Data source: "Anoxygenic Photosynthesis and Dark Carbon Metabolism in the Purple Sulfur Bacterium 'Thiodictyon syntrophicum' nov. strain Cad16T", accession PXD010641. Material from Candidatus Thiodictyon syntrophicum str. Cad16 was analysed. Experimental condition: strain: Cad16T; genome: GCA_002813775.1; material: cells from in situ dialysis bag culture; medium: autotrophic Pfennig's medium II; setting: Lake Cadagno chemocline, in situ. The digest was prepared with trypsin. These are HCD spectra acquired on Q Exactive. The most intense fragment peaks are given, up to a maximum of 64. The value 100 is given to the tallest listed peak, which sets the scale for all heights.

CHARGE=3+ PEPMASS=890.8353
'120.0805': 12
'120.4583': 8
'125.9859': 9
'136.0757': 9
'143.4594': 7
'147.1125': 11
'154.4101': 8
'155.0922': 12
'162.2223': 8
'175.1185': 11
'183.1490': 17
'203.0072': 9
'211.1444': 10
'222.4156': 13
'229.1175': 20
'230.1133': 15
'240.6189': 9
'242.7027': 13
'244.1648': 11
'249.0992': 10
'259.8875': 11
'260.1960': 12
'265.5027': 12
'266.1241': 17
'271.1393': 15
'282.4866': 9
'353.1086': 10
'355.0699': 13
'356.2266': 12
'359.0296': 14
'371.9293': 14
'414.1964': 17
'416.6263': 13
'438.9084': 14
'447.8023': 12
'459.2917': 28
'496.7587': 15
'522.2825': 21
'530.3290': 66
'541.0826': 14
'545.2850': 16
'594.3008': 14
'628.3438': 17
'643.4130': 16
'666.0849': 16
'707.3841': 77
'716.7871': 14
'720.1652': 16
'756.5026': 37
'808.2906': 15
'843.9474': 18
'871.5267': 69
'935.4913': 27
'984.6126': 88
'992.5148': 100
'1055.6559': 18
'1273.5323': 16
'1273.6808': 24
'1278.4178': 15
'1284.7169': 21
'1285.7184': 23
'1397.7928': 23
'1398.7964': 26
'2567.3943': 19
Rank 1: HQITGGILDGPLALDNAIDLLAAQIK [confident]
Chemical formula: C119H200N32O37
Calculated monoisotopic mass: 2669.4752 Da
Precursor mass error: +3.3 ppm
Cleavages seen: 17 of 25
Protein: Phosphate acetyltransferase (THSYN_06205, A0A2K8U4T4)
Measured neutral mass: 2669.484 Da
Residues whose order the peaks leave open: H1-Q2, I3-G6, L8-D9, L12-A13, D15-N16, A23-Q24
Ions assigned:
992.5148,b10
984.6126,y9
707.3841,b7
871.5267,y8
530.3290,y5
756.5026,y7
459.2917,y4
935.4913,b9
1398.7964,y13+i
1273.6808,b13
1397.7928,y13
1285.7184,y12+i
1284.7169,y12
229.1175,int. LD
1055.6559,y10
843.9474,b17²⁺
628.3438,b13-H2O²⁺
183.1490,int. PL-CO
266.1241,b2
414.1964,int. ALDN
643.4130,y6
545.2850,b11²⁺
496.7587,b10²⁺
271.1393,int. AAQ
594.3008,b6
260.1960,y2
147.1125,y1
211.1444,int. PL
249.0992,b2-NH3